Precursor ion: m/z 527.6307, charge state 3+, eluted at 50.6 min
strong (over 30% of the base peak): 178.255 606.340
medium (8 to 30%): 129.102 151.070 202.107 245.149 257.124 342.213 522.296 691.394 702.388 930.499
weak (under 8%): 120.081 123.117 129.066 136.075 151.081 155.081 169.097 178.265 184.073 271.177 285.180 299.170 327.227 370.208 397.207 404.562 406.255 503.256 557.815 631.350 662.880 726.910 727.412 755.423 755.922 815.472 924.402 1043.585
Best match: AGAGLPALDLAKAQRE
Reliability: 99%
Chemical formula: C68H117N21O22
Calculated monoisotopic mass: 1579.8682 Da
Precursor error: +1.3 ppm
Matched intensity: 63%
Bond coverage: 12 of 15
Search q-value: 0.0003
Observed mass: 1579.870 Da
What each peak is: 503.256 = y4; 631.350 = y5; 702.388 = y6; 815.472 = y7; 930.499 = y8; 1043.585 = y9; 522.296 = y9++; 557.815 = y10++; 606.340 = y11++; 662.880 = y12++; 691.394 = y13++; 726.910 = y14++; 755.423 = y15++; 129.066 = b2; 257.124 = b4; 370.208 = b5; 342.213 = a5; 169.097 = internal PA; 271.177 = internal AKA; 299.170 = internal GAGL; 397.207 = internal PALD; 727.412 = y14++ iso1; 755.922 = y15++ iso1

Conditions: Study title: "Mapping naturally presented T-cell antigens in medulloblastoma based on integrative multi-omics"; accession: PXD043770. Material from Homo sapiens was analysed. Experimental condition: material: brain tumor tissue; clinical group: medulloblastoma; extract: HLA class II immunoprecipitation (Tü39 and L243). The peptides were measured without protease digestion. The instrument in this experiment was Orbitrap Fusion Lumos; ions were fragmented by HCD.